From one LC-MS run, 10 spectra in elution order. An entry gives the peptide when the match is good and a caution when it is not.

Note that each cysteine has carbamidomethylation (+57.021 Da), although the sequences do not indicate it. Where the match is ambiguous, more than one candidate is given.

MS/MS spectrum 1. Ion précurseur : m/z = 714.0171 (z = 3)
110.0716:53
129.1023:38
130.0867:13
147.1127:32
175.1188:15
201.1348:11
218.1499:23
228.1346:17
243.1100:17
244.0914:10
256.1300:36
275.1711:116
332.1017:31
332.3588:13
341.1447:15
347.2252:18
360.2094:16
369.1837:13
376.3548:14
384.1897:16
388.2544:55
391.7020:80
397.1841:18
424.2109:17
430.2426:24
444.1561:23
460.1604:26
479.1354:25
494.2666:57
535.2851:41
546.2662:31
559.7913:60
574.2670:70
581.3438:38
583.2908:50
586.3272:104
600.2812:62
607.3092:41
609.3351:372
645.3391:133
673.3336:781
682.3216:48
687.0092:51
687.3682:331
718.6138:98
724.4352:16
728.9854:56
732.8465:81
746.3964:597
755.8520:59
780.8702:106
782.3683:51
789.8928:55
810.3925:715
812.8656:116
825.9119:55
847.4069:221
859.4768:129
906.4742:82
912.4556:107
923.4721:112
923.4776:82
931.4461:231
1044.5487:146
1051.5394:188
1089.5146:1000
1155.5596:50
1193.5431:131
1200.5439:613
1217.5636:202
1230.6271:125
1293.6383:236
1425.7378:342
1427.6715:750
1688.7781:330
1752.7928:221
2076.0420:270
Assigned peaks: imm. H at 110.0716; y1-H2O at 129.1023; y1-NH3 at 130.0867; y1 at 147.1127; y2 at 218.1499; int NQ at 243.1100; y3 at 275.1711; int CGN at 332.1017; y4 at 388.2544; b6-NH3^2 at 397.1841; y8^2 at 424.2109; b3-NH3 at 444.1561; int QCGN at 460.1604; b9-NH3^2 at 546.2662; b4 at 574.2670; b10^2 at 583.2908; b5-CH4SO at 609.3351; a5 at 645.3391; b5 at 673.3336; y7 at 687.3682; b6-CH4SO at 746.3964; b13^2 at 755.8520; b6 at 810.3925; b14^2 at 812.8656; y8 at 847.4069; b7-CH4SO at 859.4768; b7 at 923.4776; b8 at 1051.5394; y11 at 1089.5146; y12-NH3 at 1200.5439; y12 at 1217.5636; b11 at 1293.6383; b15 at 1752.7928
Rank 1: [+27.9949]-M[+15.9949]REIVHIQGGQCGNQIGAK (prob. 0.80)

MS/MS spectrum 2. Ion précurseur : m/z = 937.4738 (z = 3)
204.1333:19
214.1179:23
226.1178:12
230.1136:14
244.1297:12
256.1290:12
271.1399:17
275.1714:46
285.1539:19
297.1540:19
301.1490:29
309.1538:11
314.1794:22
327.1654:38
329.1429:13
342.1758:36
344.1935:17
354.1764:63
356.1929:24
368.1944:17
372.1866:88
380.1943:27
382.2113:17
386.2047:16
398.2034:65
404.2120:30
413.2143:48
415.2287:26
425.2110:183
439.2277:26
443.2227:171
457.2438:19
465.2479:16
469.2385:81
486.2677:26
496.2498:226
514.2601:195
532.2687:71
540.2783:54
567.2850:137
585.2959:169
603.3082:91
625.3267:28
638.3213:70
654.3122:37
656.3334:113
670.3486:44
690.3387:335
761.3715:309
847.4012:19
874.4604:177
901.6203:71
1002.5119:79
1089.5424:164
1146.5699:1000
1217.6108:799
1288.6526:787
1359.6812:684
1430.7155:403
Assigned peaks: nothing assigned
Rank 1: unknown

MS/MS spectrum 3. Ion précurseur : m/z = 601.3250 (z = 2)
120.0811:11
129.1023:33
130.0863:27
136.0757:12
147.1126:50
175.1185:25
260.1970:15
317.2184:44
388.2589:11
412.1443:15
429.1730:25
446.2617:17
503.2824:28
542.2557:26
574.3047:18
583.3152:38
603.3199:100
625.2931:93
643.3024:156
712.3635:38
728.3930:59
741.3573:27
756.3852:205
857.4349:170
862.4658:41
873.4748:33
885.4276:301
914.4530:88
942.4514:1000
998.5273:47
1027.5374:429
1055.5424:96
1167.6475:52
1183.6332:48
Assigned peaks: y1-H2O at 129.1023; y1-NH3 at 130.0863; y1 at 147.1126; y2 at 260.1970; y3 at 317.2184; b3-NH3 at 412.1443; b3 at 429.1730; y4 at 446.2617; b4 at 542.2557; b5-H2O at 625.2931; b5 at 643.3024; a6 at 728.3930; b6 at 756.3852; a7 at 857.4349; b7 at 885.4276; a8 at 914.4530; b8 at 942.4514; a9 at 1027.5374; b9 at 1055.5424
Rank 1: [+27.9949]-RDELTLEGIK (prob. 0.80)

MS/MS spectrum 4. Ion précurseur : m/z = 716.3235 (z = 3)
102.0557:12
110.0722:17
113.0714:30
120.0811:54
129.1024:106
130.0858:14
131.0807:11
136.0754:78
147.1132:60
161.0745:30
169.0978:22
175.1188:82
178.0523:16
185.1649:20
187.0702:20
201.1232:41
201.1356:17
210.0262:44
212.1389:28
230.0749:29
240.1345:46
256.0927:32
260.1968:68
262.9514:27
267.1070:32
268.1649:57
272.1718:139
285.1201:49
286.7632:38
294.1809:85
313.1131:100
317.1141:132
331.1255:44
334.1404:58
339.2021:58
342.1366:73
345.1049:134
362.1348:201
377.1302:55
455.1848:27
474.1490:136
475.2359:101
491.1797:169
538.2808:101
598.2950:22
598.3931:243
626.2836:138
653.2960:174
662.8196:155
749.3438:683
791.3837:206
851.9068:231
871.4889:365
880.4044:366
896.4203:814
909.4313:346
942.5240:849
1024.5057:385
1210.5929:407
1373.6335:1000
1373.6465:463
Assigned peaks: imm. E at 102.0557; imm. F at 120.0811; y1-H2O at 129.1024; y1-NH3 at 130.0858; imm. Y at 136.0754; y1 at 147.1132; int GE at 187.0702; int SI at 201.1232; b3 at 230.0749; y2 at 294.1809; b4-H2O at 313.1131; b4 at 331.1255; b13^2 at 626.2836; y6 at 749.3438; y14^2 at 851.9068; y15^2 at 880.4044; y7 at 896.4203; y8 at 1024.5057; y10 at 1210.5929; y11 at 1373.6335
Rank 1: GN[+0.9840]GTGGESIYGEKFPDENFK (prob. 0.98)
Elemental formula: C94H135N23O35
Calculated monoisotopic mass: 2145.9491 Da
Share of listed intensity explained: 49%
Bond coverage: 11 of 19

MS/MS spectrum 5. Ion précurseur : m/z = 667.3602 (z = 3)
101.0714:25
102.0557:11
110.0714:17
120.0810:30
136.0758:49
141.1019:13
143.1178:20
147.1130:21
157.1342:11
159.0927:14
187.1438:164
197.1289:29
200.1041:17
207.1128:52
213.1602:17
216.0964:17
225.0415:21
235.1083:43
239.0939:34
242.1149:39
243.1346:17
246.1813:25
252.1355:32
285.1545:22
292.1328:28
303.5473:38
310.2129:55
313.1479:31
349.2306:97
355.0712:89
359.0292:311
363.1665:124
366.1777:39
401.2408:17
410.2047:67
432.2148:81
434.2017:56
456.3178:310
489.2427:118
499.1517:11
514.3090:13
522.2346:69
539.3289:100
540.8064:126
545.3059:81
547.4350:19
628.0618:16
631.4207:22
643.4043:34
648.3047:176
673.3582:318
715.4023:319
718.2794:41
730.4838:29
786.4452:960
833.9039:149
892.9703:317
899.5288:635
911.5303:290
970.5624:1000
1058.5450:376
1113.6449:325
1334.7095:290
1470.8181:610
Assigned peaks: imm. Q at 101.0714; imm. E at 102.0557; imm. H at 110.0714; imm. F at 120.0810; a2 at 187.1438; b2-H2O at 197.1289; int PVL at 310.2129; y4 at 432.2148; int TGFQ at 434.2017; y5 at 489.2427; y7 at 715.4023; y17^2 at 892.9703; y9 at 911.5303; y11 at 1113.6449; y13-NH3 at 1334.7095
Rank 1: TITGFQTHTTPVLLGAGER as its M+1 isotope (prob. 0.60)

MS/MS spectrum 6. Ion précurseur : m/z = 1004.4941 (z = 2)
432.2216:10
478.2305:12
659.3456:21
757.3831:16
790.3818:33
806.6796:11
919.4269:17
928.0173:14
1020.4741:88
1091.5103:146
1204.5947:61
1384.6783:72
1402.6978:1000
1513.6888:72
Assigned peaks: y3 at 432.2216; b5 at 478.2305; y6 at 659.3456; y7 at 790.3818; y8 at 919.4269; y9 at 1020.4741; y10 at 1091.5103; y11 at 1204.5947; y13-H2O at 1384.6783; y13 at 1402.6978
Rank 1: SAVGYQPTLATEMGGLQER (prob. 0.99)
Elemental formula: C85H138N24O30S
Calculated monoisotopic mass: 2006.9731 Da
Share of listed intensity explained: 93%
Bond coverage: 9 of 18

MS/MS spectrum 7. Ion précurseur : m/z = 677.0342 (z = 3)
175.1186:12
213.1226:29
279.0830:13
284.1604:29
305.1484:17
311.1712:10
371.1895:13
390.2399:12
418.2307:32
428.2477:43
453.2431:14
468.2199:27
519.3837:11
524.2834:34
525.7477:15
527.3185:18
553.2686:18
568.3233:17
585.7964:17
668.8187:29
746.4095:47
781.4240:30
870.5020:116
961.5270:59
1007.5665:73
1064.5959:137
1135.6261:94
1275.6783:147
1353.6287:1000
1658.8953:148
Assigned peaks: y1 at 175.1186; b2 at 213.1226; b3 at 284.1604; int PAAA at 311.1712; b4 at 371.1895; int PAAAAA at 453.2431; y10-NH3^2 at 524.2834; y11^2 at 568.3233; y17^2 at 781.4240; y8 at 870.5020; y9 at 1007.5665; y10 at 1064.5959; y11 at 1135.6261; y18 at 1658.8953
Rank 1: [+27.9949]-LAASPAAAAAAAGHGAVVQLQR (prob. 0.35)

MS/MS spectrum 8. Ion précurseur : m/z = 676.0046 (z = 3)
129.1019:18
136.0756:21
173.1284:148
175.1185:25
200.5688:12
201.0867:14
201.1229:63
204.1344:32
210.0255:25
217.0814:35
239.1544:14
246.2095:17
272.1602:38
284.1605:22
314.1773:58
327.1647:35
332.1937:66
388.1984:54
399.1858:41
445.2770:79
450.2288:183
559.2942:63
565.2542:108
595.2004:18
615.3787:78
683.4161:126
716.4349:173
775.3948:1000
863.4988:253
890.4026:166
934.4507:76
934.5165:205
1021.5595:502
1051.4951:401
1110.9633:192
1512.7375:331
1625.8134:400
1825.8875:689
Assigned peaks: imm. Y at 136.0756; a2 at 173.1284; y1 at 175.1185; int AE at 201.0867; b2 at 201.1229; b3 at 272.1602; y7^2 at 388.1984; y4 at 450.2288; y5 at 565.2542; y7 at 775.3948; y14 at 1512.7375; y15 at 1625.8134; y17 at 1825.8875
Rank 1: SIAELGIYPAVDPLDSTSR with a sodium ion in place of a proton (+21.982 Da); the site is not settled (prob. 0.40)

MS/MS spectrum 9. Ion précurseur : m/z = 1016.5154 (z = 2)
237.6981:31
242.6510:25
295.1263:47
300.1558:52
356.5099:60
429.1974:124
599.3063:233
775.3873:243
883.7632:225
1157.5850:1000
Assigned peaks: b3 at 300.1558; b4 at 429.1974; b6 at 599.3063; y7 at 775.3873; y11 at 1157.5850
Rank 1: [+27.9949]-SIAELGIYPAVDPLDSTSR (prob. 0.40)

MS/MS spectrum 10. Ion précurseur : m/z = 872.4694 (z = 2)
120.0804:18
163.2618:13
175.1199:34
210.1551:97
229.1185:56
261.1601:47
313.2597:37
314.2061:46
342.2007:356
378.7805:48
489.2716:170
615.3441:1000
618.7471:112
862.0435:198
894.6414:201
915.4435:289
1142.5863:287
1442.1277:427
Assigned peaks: imm. F at 120.0804; y1 at 175.1199; b2 at 229.1185; int LF at 261.1601; a3 at 314.2061; b3 at 342.2007; b4 at 489.2716; y5 at 615.3441; y8 at 915.4435; y10 at 1142.5863
Rank 1: [+27.9949]-TVLFLNLANDPTIER (prob. 0.90)
Elemental formula: C78H126N20O25
Calculated monoisotopic mass: 1742.9203 Da
Share of listed intensity explained: 67%
Bond coverage: 7 of 14
Protein: Vacuolar proton pump subunit B (CHLRE_02g076350v5, A8IA45)
Position in protein: 251-265

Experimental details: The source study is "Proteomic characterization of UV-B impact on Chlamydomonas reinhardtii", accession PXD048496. Sample species: Chlamydomonas reinhardtii. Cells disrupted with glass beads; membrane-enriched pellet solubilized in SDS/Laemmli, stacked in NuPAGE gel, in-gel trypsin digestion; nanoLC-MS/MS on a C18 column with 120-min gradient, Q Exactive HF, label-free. Sample conditions: material: cells, membrane-enriched pellet; treatment: UV-B; time: 16 h; medium: High Salt Medium. The proteins underwent trypsin digestion. Acquisition instrument: Q Exactive HF.